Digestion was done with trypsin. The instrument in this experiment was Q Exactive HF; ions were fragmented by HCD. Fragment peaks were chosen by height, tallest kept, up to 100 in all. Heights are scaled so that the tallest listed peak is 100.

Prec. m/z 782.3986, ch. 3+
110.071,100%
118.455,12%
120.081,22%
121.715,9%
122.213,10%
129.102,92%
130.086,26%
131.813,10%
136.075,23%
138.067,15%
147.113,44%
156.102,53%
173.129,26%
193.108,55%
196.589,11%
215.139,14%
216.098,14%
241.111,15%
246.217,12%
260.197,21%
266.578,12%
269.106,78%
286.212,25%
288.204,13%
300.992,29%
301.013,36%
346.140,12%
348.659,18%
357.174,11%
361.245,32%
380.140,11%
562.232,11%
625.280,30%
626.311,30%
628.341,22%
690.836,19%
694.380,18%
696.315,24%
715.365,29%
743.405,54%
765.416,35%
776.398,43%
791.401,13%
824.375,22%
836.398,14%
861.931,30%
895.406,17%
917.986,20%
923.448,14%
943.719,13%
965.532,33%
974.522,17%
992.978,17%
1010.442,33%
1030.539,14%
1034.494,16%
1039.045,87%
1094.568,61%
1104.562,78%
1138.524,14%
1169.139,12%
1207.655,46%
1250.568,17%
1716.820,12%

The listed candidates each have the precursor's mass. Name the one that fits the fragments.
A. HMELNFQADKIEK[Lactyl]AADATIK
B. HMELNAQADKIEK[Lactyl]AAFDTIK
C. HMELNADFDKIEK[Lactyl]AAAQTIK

Candidate B, HMELNAQADKIEK[Lactyl]AAFDTIK. Looking at matched b and y ions, we get 10 for A, 24 for B and 13 for C.

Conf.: probable
Fragment assignments:
- immonium H, 110.071
- immonium F, 120.081
- y1-H2O, 129.102
- y1-NH3, 130.086
- y1, 147.113
- int TI, 215.139
- a2, 241.111
- y2, 260.197
- b2, 269.106
- b6 2+, 348.659
- y3, 361.245
- b3-H2O, 380.140
- b5, 625.280
- b11 2+, 626.311
- b12 2+, 690.836
- y6, 694.380
- b6, 696.315
- y7, 765.416
- p-H2O 3+, 776.398
- b7, 824.375
- b15 2+, 861.931
- b8, 895.406
- y16 2+, 917.986
- y8, 965.532
- y17 2+, 974.522
- b17 2+, 992.978
- b9, 1010.442
- y18-NH3 2+, 1030.539
- b18-H2O 2+, 1034.494
- y18 2+, 1039.045
- y9, 1094.568
- y19 2+, 1104.562
- b10, 1138.524
- y10, 1207.655